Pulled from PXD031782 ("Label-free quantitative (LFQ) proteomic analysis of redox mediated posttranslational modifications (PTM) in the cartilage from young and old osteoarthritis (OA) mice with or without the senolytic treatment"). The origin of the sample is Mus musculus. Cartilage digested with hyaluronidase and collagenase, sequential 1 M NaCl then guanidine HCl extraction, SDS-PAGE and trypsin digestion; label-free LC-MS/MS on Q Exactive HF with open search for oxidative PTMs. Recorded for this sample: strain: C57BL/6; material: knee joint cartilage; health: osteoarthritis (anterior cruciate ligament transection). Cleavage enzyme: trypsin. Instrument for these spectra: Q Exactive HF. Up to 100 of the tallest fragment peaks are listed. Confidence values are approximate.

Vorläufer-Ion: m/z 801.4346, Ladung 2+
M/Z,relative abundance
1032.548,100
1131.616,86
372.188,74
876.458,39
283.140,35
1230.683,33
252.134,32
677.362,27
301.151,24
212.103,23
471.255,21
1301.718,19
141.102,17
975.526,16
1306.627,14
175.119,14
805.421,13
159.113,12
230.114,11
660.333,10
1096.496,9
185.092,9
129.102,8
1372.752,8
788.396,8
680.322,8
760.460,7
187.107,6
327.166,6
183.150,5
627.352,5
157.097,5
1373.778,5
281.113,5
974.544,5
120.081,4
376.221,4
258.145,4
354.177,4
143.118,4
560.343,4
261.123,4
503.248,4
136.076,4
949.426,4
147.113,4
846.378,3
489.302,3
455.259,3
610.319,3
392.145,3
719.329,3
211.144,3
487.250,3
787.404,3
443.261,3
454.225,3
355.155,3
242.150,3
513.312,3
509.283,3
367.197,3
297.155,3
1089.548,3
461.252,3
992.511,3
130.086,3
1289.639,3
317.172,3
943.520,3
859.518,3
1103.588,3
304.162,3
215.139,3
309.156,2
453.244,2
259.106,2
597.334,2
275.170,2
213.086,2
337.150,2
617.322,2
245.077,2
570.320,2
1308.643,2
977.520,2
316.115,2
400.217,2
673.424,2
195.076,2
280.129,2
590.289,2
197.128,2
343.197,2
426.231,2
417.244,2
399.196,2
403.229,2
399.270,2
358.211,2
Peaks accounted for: 175.119 (y1 +R), 304.162 (y2 +E), 417.244 (y3 +L), 677.362 (y5 +PY), 805.421 (y6 +Q), 876.458 (y7 +A), 975.526 (y8 +V), 1032.548 (y9 +G), 1131.616 (y10 +V), 1230.683 (y11 +V), 1301.718 (y12 +A), 1372.752 (y13 +A), 230.114 (b2 +[+57.0215]-AT), 301.151 (b3 +A), 372.188 (b4 +A), 471.255 (b5 +V), 570.320 (b6 +V), 627.352 (b7 +G), 400.217 (y3-NH3), 660.333 (y5-NH3), 787.404 (y6-H2O), 788.396 (y6-NH3), 212.103 (b2-H2O), 283.140 (b3-H2O), 354.177 (b4-H2O), 453.244 (b5-H2O), 443.261 (a5), 129.102 (internal-VG-CO), 157.097 (internal-VG), 242.150 (internal-AAV), 261.123 (internal-PY), 297.155 (internal-AQP), 343.197 (internal-TAAV), 503.248 (internal-PYLE), 136.076 (imm. Y)
Possible sequences:
  [+57.0215]-ATAAVVGVAQPYLER (0.60)
  something else (0.40)
Neutral mass: 1600.855 Da